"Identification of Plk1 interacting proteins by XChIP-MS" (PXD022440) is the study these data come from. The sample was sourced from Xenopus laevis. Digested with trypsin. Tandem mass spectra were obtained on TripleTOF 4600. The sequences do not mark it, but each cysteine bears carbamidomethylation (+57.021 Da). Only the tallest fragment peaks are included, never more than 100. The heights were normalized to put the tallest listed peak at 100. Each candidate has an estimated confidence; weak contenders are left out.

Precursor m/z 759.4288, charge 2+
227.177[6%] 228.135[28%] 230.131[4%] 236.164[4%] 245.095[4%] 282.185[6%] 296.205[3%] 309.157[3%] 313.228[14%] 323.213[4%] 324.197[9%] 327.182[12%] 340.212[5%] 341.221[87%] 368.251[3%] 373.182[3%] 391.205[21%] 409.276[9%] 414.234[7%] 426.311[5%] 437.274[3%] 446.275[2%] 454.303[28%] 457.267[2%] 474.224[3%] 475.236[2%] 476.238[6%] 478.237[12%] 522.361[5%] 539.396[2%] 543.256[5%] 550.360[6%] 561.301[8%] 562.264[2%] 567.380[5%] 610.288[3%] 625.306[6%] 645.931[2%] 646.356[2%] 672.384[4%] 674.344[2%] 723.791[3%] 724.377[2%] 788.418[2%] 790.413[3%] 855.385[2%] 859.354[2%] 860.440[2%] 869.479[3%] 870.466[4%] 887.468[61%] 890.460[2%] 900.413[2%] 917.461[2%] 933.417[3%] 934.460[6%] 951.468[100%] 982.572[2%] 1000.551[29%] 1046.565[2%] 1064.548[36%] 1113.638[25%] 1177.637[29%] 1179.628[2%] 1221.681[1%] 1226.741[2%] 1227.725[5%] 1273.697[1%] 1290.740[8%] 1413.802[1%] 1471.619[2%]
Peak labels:
mz,ion
391.21,y3+
478.24,y4+
625.31,y5+
951.47,y8+
476.24,y8++
1064.55,y9+
1177.64,y10+
1290.74,y11+
228.14,b2+
341.22,b3+
454.30,b4+
790.41,y7-CH4SO+
887.47,y8-CH4SO+
1000.55,y9-CH4SO+
1113.64,y10-CH4SO+
1273.70,y11-NH3+
323.21,b3-H2O+
324.20,b3-NH3+
437.27,b4-NH3+
550.36,b5-NH3+
313.23,a3+
426.31,a4+
227.18,internal LL
245.10,internal PM(ox)
Shortlist:
1. NLLLLPTQFSPM(ox)K (high)
Elemental formula: C70H116N16O19S
Calculated mass: 1516.8323 Da
Error: +7.1 ppm
Explained intensity: 77%
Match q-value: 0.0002